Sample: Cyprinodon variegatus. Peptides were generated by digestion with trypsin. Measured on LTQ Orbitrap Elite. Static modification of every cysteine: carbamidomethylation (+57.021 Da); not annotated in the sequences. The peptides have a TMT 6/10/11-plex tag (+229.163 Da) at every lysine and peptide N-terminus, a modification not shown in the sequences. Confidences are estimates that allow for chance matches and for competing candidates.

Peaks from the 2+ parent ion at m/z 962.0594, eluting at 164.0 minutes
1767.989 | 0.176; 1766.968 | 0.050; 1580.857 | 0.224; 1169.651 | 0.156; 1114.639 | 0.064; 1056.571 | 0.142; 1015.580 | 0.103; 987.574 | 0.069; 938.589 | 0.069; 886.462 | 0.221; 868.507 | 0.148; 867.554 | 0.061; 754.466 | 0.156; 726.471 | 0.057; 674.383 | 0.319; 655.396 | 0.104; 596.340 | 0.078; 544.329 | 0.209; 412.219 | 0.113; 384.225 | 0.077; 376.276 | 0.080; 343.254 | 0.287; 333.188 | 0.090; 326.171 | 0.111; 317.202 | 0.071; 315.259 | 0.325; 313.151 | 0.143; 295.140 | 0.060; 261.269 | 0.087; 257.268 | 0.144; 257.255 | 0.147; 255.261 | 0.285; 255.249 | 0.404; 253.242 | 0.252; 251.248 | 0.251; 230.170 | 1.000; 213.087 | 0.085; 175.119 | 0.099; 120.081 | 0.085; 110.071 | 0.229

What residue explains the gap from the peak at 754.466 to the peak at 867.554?
Observed difference: 113.088. Matching residue: leucine or isoleucine (L/I). Residue mass: 113.084.

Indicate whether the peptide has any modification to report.
No, none to report.

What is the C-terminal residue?
R (arginine).

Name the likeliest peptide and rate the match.
LPTNVLAVPDLVEASR
Confidence: firm

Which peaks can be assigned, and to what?
175.119 -> y1, 230.170 -> intact tag, 295.140 -> internal PTN-H2O, 313.151 -> internal PTN, 315.259 -> a1, 326.171 -> internal PDL, 333.188 -> y3, 343.254 -> b1, 412.219 -> internal PTNV, 596.340 -> internal PTNVLA, 655.396 -> b4, 674.383 -> y6, 726.471 -> a5, 754.466 -> b5, 867.554 -> b6, 886.462 -> y8, 938.589 -> b7, 1056.571 -> y10, 1169.651 -> y11, 1580.857 -> y15

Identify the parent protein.
Glycerol-3-phosphate dehydrogenase [NAD(+)] (A0A3Q2EBD1), residues 70 to 85.